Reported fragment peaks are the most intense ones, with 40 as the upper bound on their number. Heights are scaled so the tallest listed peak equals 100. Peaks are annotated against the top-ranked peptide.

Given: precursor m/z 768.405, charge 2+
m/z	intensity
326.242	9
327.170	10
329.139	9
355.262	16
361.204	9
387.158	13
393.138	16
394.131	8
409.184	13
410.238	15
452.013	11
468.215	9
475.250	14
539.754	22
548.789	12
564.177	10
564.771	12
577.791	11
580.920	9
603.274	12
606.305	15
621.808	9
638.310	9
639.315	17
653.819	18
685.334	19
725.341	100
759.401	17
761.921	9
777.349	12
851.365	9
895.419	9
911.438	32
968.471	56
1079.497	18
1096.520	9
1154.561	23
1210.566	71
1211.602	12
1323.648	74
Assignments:
y3 +DVK: 361.204
y4 +N: 475.250
y5 +Y: 638.310
y6 +S: 725.341
y8 +SV: 911.438
y9 +G: 968.471
y10 +Q: 1096.520
y12 +GG: 1210.566
y13 +I: 1323.648
b3 +LVI: 326.242
y10-NH3: 1079.497
y10-H2O^2: 539.754
y13-NH3^2: 653.819
prec-H2O^2: 759.401
YND internal: 393.138
Suggested sequence: LVIGGQGSVSYNDVK
Match confidence: high, 99%
Modified residues: none | Elemental formula: C67H110N18O23 | Calculated monoisotopic mass: 1534.7991 Da | Matched intensity: 61% | Bond coverage: 9 of 14 | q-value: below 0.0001 | Order not shown by the fragments: L1-V2, S8-V9, D13-K15

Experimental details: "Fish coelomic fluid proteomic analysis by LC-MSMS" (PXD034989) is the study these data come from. The peptides result from digestion with trypsin. Which instrument? timsTOF Pro.